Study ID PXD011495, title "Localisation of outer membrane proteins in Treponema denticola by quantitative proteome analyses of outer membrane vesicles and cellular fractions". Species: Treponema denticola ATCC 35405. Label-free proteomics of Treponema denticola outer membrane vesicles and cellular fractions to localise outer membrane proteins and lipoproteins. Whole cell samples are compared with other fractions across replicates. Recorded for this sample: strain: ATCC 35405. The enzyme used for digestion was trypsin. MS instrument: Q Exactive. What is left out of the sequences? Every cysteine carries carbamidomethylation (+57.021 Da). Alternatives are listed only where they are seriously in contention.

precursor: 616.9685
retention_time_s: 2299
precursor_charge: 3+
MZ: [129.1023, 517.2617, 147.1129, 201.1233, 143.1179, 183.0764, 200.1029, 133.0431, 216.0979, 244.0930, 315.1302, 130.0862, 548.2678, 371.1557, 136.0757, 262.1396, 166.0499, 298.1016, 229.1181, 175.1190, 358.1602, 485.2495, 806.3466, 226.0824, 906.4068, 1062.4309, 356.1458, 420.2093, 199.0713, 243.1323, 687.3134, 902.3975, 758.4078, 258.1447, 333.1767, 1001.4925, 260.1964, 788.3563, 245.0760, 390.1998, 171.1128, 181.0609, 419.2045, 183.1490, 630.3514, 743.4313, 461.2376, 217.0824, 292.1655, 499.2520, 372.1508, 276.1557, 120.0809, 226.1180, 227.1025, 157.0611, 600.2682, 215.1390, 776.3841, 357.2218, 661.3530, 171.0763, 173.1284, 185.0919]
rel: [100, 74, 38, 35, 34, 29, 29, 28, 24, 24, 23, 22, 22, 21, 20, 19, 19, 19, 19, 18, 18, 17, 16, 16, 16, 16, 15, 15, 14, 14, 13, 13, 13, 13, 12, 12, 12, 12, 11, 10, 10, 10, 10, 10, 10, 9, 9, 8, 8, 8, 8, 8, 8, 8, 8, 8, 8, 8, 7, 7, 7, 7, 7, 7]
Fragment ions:
  147.1129 y1
  262.1396 y2
  333.1767 y3
  420.2093 y4
  517.2617 y5
  630.3514 y6
  758.4078 y8
  1001.4925 y10
  200.1029 b2
  315.1302 b3
  129.1023 y1-H2O
  130.0862 y1-NH3
  499.2520 y5-H2O
  183.0764 b2-NH3
  298.1016 b3-NH3
  358.1602 int. DIE
  371.1557 int. PSAD
  372.1508 int. NEGA
  136.0757 imm(Y)
Peptide candidates:
- AQDIEYKNEGALPSADK - secure
Elemental formula: C79H125N21O30
Theoretical neutral mass: 1847.8901 Da
Mass error: -3.5 ppm
Explained intensity: 45%
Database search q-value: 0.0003
Protein's organism: Treponema denticola
Residues whose order the peaks leave open: A1-Q2, I4-K7, N8-E9, G10-A11